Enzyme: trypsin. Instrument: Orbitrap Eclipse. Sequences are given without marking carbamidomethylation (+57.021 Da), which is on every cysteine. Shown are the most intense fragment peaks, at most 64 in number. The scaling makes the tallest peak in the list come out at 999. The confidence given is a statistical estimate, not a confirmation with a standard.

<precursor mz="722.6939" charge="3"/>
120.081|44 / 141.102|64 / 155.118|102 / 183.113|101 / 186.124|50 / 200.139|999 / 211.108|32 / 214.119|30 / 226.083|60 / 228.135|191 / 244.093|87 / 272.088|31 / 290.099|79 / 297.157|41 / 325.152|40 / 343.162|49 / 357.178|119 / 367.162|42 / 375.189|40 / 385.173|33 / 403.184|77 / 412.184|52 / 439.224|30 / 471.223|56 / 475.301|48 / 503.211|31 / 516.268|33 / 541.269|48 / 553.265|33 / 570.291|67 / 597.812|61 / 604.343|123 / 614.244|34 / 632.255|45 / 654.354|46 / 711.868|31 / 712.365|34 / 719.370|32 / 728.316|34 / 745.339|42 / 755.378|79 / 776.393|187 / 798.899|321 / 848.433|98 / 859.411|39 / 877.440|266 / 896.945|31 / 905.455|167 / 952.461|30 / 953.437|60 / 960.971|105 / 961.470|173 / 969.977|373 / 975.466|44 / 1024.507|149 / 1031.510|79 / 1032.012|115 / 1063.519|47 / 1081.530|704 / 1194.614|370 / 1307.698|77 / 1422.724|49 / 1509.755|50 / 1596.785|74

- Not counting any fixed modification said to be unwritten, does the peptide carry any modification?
  None.

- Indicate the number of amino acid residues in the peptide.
  It contains 20 residues.

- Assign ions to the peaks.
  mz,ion
200.14,a2
1081.53,y10
969.98,y18^2
1194.61,y11
798.90,y15^2
877.44,y8
228.14,b2
776.39,y7
961.47,y18-NH3^2
905.46,y17^2
1024.51,y9
604.34,y5
357.18,b3
960.97,y18-H2O^2
848.43,y16^2
244.09,internal EN
290.10,internal SSD
755.38,y14^2
403.18,internal SSDI
1307.70,y12
1596.79,y15
570.29,b5
597.81,y11^2
226.08,internal EN-H2O
471.22,b4
186.12,internal NV-CO
1509.76,y14
1422.72,y13
343.16,internal ENV
541.27,y10^2
475.30,y4
1063.52,y10-H2O
654.35,y12^2
120.08,F immonium
325.15,internal ENV-H2O
712.37,y13^2 iso1
553.27,b5-NH3
719.37,y6
211.11,b2-NH3
711.87,y13^2
896.95,y17-NH3^2
272.09,internal SSD-H2O
439.22,y8^2
214.12,internal NV

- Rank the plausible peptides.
  NIENVSSDILGFTGDEATRK
Reliability: 99%
Alternatives: -